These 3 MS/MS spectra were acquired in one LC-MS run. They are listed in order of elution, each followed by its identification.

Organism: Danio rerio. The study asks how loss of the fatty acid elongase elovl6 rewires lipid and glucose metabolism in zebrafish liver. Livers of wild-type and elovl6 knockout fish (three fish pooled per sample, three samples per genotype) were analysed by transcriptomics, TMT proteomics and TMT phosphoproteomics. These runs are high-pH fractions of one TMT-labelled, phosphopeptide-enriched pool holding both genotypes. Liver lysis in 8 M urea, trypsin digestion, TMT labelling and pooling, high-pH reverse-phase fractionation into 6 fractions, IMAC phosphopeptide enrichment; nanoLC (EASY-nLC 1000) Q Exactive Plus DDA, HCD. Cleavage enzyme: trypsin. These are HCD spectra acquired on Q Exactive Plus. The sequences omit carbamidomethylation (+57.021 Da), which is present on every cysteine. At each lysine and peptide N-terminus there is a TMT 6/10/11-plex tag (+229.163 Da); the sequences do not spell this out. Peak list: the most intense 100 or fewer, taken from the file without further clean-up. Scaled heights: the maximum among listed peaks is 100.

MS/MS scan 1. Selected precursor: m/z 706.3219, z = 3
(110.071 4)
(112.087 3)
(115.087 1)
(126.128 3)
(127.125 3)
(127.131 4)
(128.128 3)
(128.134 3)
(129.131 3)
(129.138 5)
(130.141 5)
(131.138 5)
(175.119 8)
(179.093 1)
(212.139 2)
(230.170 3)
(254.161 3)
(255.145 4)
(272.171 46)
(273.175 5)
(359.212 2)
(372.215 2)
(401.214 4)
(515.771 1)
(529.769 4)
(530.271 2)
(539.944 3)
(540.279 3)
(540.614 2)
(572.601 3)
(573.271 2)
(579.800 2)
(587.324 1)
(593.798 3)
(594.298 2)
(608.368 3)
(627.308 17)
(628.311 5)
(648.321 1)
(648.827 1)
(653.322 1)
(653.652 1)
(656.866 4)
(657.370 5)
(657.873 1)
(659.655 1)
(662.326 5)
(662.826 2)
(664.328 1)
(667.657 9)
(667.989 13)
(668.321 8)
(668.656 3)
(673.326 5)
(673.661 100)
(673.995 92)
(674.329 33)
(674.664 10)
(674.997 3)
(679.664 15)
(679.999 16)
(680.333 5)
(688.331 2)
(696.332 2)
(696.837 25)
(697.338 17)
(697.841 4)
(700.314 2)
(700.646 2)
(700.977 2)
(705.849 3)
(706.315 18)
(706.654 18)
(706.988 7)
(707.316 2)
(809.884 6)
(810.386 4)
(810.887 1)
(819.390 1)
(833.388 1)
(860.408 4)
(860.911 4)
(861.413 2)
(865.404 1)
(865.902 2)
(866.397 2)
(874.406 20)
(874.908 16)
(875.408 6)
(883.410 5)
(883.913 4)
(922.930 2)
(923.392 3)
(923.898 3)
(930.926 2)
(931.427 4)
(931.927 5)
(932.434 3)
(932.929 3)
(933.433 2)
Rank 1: EVEREGEQHS[Phospho]PEEPR (99%)
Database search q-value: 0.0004
Source protein: Protein capicua homolog (cicb, A0A8M2BKS3)
What each peak is: 110.071 H immonium, 112.087 R-NH3 immonium, 126.128 reporter, 127.125 reporter, 127.131 reporter, 128.128 reporter, 128.134 reporter, 129.131 reporter, 129.138 reporter, 130.141 reporter, 131.138 reporter, 175.119 y(1), 230.170 tag ion, 254.161 y(2)-H2O, 255.145 y(2)-NH3, 272.171 y(2), 273.175 y(2) 13C, 359.212 b(1), 372.215 b(4)++, 401.214 y(3), 529.769 b(7)++, 530.271 b(7)++ 13C, 587.324 b(3), 593.798 b(8)++, 594.298 b(8)++ 13C, 627.308 y(5), 628.311 y(5) 13C, 653.322 b(9)-H2O++, 662.326 b(9)++, 662.826 b(9)++ 13C, 673.661 prec-H3PO4+++, 673.995 prec-H3PO4+++ 13C, 674.329 prec-H3PO4+++ 13C2, 674.664 prec-H3PO4+++ 13C3, 696.332 y(6)-H3PO4, 696.837 b(10)-H3PO4++, 697.338 b(10)-H3PO4++ 13C, 697.841 b(10)-H3PO4++ 13C2, 700.314 prec-H2O+++, 700.646 prec-H2O+++ 13C, 700.977 prec-H2O+++ 13C2, 706.315 prec+++, 706.654 prec+++ 13C, 706.988 prec+++ 13C2, 809.884 b(12)-H3PO4++, 810.386 b(12)-H3PO4++ 13C, 810.887 b(12)-H3PO4++ 13C2, 833.388 y(7)-H3PO4, 874.406 b(13)-H3PO4++, 874.908 b(13)-H3PO4++ 13C, 875.408 b(13)-H3PO4++ 13C2, 922.930 b(14)-H3PO4++, 923.392 b(13)++, 923.898 b(13)++ 13C

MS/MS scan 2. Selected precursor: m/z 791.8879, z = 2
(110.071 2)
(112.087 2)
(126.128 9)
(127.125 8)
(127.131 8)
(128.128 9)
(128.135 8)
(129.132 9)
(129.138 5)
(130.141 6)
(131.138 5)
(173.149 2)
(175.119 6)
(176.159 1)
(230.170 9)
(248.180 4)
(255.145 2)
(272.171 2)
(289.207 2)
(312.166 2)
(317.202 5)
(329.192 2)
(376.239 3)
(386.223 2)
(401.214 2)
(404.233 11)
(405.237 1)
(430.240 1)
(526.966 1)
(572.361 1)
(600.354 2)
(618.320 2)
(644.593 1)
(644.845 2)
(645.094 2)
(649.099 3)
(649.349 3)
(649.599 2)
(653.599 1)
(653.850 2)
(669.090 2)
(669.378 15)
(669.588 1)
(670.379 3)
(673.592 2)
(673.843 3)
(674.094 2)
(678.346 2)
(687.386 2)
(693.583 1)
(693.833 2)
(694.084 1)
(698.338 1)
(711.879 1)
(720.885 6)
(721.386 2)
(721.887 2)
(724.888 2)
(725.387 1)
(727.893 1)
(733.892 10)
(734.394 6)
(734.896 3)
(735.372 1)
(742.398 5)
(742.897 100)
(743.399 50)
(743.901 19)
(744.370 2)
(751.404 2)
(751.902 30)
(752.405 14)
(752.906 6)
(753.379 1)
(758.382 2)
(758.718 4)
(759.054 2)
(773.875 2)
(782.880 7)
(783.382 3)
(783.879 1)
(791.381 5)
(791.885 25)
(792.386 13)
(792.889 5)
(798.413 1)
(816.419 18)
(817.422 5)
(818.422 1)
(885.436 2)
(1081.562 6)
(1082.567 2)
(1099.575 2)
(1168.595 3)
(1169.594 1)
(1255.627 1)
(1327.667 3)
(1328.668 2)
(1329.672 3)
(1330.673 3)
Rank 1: SSPVS[Phospho]PTSTTGPR (98%)
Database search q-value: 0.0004
Source protein: Cingulin-like 1 (cgnl1, F1R1I5)
What each peak is: 112.087 R-NH3 immonium, 126.128 reporter, 127.125 reporter, 127.131 reporter, 128.128 reporter, 128.135 reporter, 129.132 reporter, 129.138 reporter, 130.141 reporter, 131.138 reporter, 175.119 y(1), 230.170 tag ion, 255.145 y(2)-NH3, 272.171 y(2), 289.207 a(1), 312.166 y(3)-NH3, 317.202 b(1), 329.192 y(3), 376.239 a(2), 386.223 b(2)-H2O, 404.233 b(2), 405.237 b(2) 13C, 430.240 y(4), 572.361 a(4), 600.354 b(4), 618.320 y(6), 669.378 b(5)-H3PO4, 670.379 b(5)-H3PO4 13C, 742.897 prec-H3PO4++, 743.399 prec-H3PO4++ 13C, 743.901 prec-H3PO4++ 13C2, 782.880 prec-H2O++, 783.382 prec-H2O++ 13C, 783.879 prec-H2O++ 13C2, 791.885 prec++, 792.386 prec++ 13C, 792.889 prec++ 13C2, 798.413 y(8)-H2O, 816.419 y(8), 817.422 y(8) 13C, 818.422 y(8) 13C2, 885.436 y(9)-H3PO4, 1081.562 y(11)-H3PO4, 1082.567 y(11)-H3PO4 13C, 1168.595 y(12)-H3PO4, 1169.594 y(12)-H3PO4 13C

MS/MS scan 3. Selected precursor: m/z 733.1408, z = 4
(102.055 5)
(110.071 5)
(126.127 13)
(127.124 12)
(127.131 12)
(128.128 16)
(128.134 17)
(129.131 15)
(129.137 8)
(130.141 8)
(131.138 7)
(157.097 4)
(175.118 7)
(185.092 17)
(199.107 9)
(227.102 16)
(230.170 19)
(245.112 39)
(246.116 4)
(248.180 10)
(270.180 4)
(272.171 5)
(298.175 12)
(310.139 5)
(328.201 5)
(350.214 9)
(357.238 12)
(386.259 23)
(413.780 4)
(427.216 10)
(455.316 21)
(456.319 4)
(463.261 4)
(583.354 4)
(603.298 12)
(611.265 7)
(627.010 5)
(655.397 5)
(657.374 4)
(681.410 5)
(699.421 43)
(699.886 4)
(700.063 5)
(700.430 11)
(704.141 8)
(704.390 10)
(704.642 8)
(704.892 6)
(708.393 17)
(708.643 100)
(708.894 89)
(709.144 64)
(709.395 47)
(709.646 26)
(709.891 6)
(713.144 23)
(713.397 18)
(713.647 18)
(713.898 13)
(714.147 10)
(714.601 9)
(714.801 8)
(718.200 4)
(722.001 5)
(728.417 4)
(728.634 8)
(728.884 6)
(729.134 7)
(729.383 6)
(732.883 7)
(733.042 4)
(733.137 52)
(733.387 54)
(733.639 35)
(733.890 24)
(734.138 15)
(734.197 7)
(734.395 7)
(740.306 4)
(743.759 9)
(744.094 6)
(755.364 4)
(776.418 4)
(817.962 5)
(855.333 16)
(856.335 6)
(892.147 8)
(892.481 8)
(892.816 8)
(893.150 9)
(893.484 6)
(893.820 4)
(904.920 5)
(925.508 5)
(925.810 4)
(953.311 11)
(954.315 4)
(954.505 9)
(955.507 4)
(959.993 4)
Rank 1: KGS[Phospho]ISSLSGKEELQDYHQR (90%)
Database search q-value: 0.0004
Source protein: Pleckstrin homology-like domain family B member 1 (phldb2b, A0A8M9PXY1)
What each peak is: 102.055 E immonium, 110.071 H immonium, 126.127 reporter, 127.124 reporter, 127.131 reporter, 128.128 reporter, 128.134 reporter, 129.131 reporter, 129.137 reporter, 130.141 reporter, 131.138 reporter, 175.118 y(1), 230.170 tag ion, 357.238 b(3)-H3PO4++, 413.780 b(4)-H3PO4++, 603.298 y(4), 708.643 prec-H3PO4++++, 708.894 prec-H3PO4++++ 13C, 709.144 prec-H3PO4++++ 13C2, 709.395 prec-H3PO4++++ 13C3, 728.634 prec-H2O++++, 728.884 prec-NH3++++, 729.134 prec-NH3++++ 13C, 729.383 prec-NH3++++ 13C2, 733.137 prec++++, 733.387 prec++++ 13C, 733.639 prec++++ 13C2, 733.890 prec++++ 13C3, 776.418 b(15)+++, 959.993 y(14)++